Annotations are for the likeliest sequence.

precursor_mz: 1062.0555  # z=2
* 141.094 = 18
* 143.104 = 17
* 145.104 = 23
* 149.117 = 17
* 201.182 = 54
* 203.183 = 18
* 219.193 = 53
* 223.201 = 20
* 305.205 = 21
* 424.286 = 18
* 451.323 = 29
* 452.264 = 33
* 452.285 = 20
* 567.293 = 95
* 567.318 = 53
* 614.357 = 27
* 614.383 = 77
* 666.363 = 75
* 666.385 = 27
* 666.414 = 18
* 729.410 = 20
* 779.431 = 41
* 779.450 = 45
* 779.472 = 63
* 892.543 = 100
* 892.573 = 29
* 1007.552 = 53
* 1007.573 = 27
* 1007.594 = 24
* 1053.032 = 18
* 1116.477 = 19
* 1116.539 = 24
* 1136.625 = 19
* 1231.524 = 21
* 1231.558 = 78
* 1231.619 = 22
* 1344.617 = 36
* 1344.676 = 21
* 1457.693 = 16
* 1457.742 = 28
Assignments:
451.323: y1
614.383: y2
729.410: y3
1116.539: y6
1231.558: y7
1457.742: y9
452.285: b1
567.318: b2
666.385: b3
779.450: b4
892.543: b5
1007.573: b6
1136.625: b7
424.286: a1
1053.032: precursor-H2O++
Ranked matches:
1. (itraq8)-FDVLIN(deam)EEEDYK(itraq8), confident, 99%
Calculated monoisotopic mass: 2122.0931 Da; Matched intensity: 41%; Stretches of unproven order: none

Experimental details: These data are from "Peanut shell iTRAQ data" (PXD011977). The sample derives from Arachis hypogaea. Sample details: run type: fraction series; material: shell; extract: high-pH reversed-phase peptide fraction; itraq channels: mixed treatment conditions. The proteins underwent trypsin digestion. Instrument | TripleTOF 5600.